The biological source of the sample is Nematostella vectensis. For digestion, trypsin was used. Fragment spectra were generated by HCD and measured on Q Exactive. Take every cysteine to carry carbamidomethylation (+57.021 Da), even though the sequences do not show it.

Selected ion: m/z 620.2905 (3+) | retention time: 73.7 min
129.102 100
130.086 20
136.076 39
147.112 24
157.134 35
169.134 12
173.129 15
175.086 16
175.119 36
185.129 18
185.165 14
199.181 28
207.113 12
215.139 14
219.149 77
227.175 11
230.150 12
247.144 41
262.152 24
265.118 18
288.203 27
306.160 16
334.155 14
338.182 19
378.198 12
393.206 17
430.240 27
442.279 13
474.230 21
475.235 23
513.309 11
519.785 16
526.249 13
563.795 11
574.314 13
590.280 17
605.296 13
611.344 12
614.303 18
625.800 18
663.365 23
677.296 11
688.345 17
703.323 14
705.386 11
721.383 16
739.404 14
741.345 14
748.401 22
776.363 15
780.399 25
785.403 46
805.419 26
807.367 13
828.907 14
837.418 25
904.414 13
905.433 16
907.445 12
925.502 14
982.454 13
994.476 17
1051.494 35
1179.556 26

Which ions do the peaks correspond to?
219.149 = a2, 247.144 = b2, 136.076 = Imm-Y, 175.119 = y1, 1051.494 = y9, 1179.556 = y11, 338.182 = y2, 625.800 = y12²⁺, 590.280 = y11²⁺, 994.476 = y8, 721.383 = y5, 741.345 = y15²⁺, 526.249 = y9²⁺, 574.314 = y4, 907.445 = y7

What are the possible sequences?
#1 FVMGSSAGAGSGEFHVYR [99%]

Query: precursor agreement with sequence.
The calculated m/z equals 620.2895; accordingly, the error equals +1.5 ppm.

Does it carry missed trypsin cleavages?
Zero missed sites.